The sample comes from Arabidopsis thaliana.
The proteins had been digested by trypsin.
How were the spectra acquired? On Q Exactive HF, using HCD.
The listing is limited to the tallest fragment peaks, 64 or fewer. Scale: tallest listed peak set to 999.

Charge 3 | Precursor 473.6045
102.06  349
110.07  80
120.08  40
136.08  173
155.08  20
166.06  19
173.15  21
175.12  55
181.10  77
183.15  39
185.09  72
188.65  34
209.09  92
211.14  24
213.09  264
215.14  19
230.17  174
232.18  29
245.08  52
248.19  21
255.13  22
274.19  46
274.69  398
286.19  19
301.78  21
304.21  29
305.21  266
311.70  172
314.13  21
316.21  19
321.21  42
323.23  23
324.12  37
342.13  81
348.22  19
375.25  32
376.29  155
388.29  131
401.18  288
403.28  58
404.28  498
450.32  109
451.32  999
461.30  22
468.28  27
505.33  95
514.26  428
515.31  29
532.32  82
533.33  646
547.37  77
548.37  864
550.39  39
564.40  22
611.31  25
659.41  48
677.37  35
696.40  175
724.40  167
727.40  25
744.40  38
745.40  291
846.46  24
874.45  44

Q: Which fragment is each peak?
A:
102.06: imm E
274.69: y2++
305.21: whole tag
401.18: b3
451.32: y1
514.26: b4
548.37: y2
611.31: b5
696.40: a6
724.40: b6

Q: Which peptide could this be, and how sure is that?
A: REDIPIM[Oxidation]PK[TMTpro]
P(correct): 99%
Next best: nothing close

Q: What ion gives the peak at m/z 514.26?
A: Peak at m/z 514.26, assigned b4: the first 4 residues (REDI), charge 1+.

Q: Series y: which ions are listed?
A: y1 and y2.